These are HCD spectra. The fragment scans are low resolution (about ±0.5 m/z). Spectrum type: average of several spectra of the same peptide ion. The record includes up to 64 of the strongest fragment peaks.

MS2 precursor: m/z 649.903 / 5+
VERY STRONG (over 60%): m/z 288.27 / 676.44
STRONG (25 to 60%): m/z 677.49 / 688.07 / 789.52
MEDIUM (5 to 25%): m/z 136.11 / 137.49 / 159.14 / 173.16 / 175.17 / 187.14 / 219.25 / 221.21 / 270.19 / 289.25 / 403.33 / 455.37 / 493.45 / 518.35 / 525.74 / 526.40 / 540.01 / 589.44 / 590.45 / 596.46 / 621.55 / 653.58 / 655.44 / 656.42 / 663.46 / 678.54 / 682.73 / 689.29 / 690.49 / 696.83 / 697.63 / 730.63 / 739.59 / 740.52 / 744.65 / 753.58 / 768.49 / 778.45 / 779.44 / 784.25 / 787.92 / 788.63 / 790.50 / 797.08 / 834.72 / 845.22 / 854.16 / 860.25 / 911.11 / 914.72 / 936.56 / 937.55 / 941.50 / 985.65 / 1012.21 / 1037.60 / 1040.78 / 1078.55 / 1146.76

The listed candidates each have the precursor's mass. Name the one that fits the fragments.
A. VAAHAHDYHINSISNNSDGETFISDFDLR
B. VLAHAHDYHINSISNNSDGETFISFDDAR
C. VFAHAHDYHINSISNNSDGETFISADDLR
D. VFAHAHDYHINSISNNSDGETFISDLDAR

VFAHAHDYHINSISNNSDGETFISADDLR, choice C. Matched b and y ion counts: 6 for A, 10 for B, 25 for C and 22 for D.

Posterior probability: 99%
Fragment ions: 676.44 = y6 | 288.27 = y2 | 677.49 = y6 iso1 | 789.52 = y7 | 688.07 = b12-18^2 or b19-18^3 | 589.44 = y5 | 540.01 = b9^2 | 518.35 = y4 | 854.16 = b15^2 | 653.58 = b11^2 | 175.17 = y1 | 696.83 = b12^2 | 403.33 = y3 | 778.45 = b7 | 526.40 = b5 | 936.56 = y8 | 1012.21 = b18^2 | 911.11 = b16^2 | 790.50 = y7 iso1 | 596.46 = b10^2 | 845.22 = b15-18^2 | 136.11 = imm(Y) | 797.08 = b14^2 | 1146.76 = b21-18^2 | 590.45 = y5 iso1 | 1078.55 = b9 | 753.58 = b13^2 | 787.92 = b14-18^2 | 779.44 = b7 iso1 | 219.25 = a2 | 941.50 = b8 | 1037.60 = y9 | 455.37 = b4 | 663.46 = b6 | 270.19 = y2-18 | 1040.78 = b19^2 | 937.55 = y8 iso1